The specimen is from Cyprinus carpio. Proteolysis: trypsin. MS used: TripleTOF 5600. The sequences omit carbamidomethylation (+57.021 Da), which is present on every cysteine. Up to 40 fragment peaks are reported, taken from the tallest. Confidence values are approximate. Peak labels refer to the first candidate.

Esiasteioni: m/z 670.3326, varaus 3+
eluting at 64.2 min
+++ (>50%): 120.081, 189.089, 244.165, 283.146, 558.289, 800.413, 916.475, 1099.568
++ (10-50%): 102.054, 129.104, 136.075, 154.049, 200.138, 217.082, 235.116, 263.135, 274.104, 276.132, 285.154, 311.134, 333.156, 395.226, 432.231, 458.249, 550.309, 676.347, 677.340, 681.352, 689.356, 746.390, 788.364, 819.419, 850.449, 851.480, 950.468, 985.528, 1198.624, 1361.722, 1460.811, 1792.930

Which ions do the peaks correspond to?
y3 +TFK at 395.226 | y4 +Y at 558.289 | y6 +EL at 800.413 | y8 +GK at 985.528 | y9 +N at 1099.568 | y10 +V at 1198.624 | y11 +Y at 1361.722 | y11(2+) at 681.352 | y15 at 1792.930 | b2 +SE at 217.082 | b3 +G at 274.104 | a2 at 189.089 | internal-GFQ at 333.156 | Imm-E at 102.054 | Imm-F at 120.081 | Imm-Y at 136.075

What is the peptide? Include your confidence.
{"SEGFQVYVNGKELYTFK": 0.90}

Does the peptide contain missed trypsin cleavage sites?
Yes; the enzyme missed 1, after K11.

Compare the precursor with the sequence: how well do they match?
Calc. m/z 670.3387, error -9.1 ppm.

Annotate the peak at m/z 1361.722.
At m/z 1361.722 the ion is y11, which denotes the last 11 residues (YVNGKELYTFK), charge 1+.